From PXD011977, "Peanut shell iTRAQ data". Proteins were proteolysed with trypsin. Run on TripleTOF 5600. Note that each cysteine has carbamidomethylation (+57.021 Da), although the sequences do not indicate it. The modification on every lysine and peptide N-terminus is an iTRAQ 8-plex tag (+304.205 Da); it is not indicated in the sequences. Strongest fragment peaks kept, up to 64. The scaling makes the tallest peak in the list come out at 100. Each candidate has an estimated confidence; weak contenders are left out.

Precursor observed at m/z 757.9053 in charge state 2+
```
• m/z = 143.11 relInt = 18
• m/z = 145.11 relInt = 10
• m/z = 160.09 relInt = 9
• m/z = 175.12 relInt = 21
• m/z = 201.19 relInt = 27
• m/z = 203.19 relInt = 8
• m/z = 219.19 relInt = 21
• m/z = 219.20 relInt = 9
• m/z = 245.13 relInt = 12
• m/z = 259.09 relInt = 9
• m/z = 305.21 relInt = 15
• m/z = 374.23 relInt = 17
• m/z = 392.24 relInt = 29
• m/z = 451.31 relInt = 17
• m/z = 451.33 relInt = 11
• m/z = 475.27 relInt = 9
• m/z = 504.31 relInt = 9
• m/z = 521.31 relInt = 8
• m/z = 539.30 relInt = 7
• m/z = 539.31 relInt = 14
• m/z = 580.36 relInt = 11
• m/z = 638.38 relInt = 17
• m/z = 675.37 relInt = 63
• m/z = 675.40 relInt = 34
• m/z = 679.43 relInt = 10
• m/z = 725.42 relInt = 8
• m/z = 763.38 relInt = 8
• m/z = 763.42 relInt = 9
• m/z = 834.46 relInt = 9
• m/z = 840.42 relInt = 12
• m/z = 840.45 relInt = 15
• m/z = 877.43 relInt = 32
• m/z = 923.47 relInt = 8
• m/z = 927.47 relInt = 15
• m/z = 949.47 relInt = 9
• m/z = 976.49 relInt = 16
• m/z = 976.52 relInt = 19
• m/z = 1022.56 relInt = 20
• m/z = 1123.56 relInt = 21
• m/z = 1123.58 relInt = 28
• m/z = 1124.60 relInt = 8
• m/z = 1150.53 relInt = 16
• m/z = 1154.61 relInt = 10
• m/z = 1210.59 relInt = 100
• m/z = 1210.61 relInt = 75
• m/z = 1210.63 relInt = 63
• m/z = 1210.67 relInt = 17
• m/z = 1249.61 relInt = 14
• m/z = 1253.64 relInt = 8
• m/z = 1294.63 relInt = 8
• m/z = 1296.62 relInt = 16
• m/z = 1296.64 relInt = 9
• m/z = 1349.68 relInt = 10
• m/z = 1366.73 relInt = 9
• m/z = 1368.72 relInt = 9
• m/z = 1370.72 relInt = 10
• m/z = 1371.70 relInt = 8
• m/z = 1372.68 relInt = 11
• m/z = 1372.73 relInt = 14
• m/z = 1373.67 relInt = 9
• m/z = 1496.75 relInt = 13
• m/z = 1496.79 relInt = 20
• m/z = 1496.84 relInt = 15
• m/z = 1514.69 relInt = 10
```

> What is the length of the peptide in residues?
11 residues in total.

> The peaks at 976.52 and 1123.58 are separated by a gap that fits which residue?
For a gap of 147.06, the match is phenylalanine (F), with residue mass 147.07.

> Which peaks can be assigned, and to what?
{"y6": 675.37, "y8": 877.43, "b1": 392.24, "y10": 1123.58, "y1": 175.12, "b7-H2O": 1022.56, "y9": 976.52, "b3": 638.38, "b6": 927.47, "b5": 840.45, "b2": 539.31, "y2-NH3": 245.13, "b8": 1154.61, "b2-H2O": 521.31, "b4": 725.42}

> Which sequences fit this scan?
* SFVSDSINVSR | 99%

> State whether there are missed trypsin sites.
No site was missed.

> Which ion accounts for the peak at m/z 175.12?
m/z 175.12 is y1: the last residue (R), charge 1+.

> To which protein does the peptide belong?
NADP-dependent oxidoreductase domain-containing protein (Ahy_A10g048970, A0A445B6C7), residues 114 to 124; number of other genes with the same peptide: 2.